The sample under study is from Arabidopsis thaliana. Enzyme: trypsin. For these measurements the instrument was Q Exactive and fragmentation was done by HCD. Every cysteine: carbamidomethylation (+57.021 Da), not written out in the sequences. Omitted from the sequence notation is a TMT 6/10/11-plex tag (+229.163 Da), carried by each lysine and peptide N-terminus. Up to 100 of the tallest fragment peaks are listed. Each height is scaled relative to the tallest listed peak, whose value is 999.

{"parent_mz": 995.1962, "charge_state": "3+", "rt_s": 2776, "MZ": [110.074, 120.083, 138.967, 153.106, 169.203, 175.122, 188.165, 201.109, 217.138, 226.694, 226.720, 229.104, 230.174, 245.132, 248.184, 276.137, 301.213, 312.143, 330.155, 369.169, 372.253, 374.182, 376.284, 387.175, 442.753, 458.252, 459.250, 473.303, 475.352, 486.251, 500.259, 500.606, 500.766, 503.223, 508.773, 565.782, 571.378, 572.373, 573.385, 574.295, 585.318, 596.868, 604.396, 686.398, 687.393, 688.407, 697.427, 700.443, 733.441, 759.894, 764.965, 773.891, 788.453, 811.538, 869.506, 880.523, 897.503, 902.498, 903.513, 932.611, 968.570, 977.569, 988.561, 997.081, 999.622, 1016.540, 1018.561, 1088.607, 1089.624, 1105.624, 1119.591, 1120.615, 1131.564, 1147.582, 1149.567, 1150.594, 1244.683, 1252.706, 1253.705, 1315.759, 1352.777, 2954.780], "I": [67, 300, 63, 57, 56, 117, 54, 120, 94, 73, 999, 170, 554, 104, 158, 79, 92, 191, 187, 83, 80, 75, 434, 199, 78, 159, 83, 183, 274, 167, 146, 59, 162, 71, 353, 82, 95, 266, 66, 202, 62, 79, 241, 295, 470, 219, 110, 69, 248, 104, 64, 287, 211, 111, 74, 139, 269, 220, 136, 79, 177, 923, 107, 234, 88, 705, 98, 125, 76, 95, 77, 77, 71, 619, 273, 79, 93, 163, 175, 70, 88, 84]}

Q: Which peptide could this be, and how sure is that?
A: AATVDTNNMPMTGVVFQPFEEVK
How sure: 99%
Alternatives: none

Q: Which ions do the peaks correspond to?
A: [(120.083, "immonium F"), (230.174, "whole tag"), (301.213, "b1"), (312.143, "int(PMT-H2O)"), (330.155, "int(PMT)"), (372.253, "b2"), (374.182, "int(PFE)"), (376.284, "y1"), (387.175, "int(PMTG)"), (473.303, "b3"), (475.352, "y2"), (486.251, "int(PMTGV)"), (503.223, "int(PFEE)"), (572.373, "b4"), (573.385, "b4 isotope"), (585.318, "int(PMTGVV)"), (604.396, "y3"), (687.393, "b5"), (688.407, "b5 isotope"), (733.441, "y4"), (788.453, "b6"), (880.523, "y5"), (902.498, "b7"), (903.513, "b7 isotope"), (977.569, "y6"), (1016.540, "b8"), (1088.607, "y7-NH3"), (1089.624, "y7-NH3 isotope"), (1105.624, "y7"), (1119.591, "a9"), (1147.582, "b9"), (1252.706, "y8"), (1253.705, "y8 isotope")]

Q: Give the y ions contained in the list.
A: y1, y2, y3, y4, y5, y6, y7 and y8.

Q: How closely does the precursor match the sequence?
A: Since the calculated m/z is 995.1818, the error works out to +14.4 ppm.